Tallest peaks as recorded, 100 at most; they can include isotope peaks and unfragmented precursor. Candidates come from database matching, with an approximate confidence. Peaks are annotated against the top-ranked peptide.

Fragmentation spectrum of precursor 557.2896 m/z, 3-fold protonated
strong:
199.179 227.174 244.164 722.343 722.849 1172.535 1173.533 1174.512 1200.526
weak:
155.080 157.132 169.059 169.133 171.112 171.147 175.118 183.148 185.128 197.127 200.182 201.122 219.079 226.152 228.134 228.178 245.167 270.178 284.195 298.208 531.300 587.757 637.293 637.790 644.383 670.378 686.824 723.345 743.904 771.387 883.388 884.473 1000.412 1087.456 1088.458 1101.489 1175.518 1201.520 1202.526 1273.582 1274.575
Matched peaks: y2 = 244.164, y7 = 883.388, y10 = 1174.512, y10(2+) = 587.757, y11 = 1273.582, y11(2+) = 637.293, y12(2+) = 686.824, y13(2+) = 722.343, b2 = 227.174, b3 = 298.208, y2-H2O = 226.152, a2 = 199.179, int. IA-CO = 157.132, int. AV = 171.112, int. IA = 185.128, int. SL = 201.122, int. AVV = 270.178, int. IAV = 284.195, a2+i = 200.182, b2+i = 228.178, y2+i = 245.167, y11(2+)+i = 637.790, y13(2+)+i = 722.849, y13(2+)+2i = 723.345, y10+i = 1175.518, y11+i = 1274.575
Rank 1: LIAVVSGFC[Carbamidomethyl]QESLPK + a sodium ion in place of a proton (+21.982 Da) (site open) (confidence 40%)

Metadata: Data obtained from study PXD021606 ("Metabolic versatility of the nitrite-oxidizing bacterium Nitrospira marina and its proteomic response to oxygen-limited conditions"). Species of origin: Nitrospira marina Nb-295. Filtered fixed cells lysed in SDS buffer; tube-gel trypsin digestion with reduction/alkylation; nanoLC C18 160 min gradient on Q Exactive Orbitrap, data-dependent top 15 MS/MS, m/z 380-1580. Enzyme: trypsin. Which instrument? Q Exactive.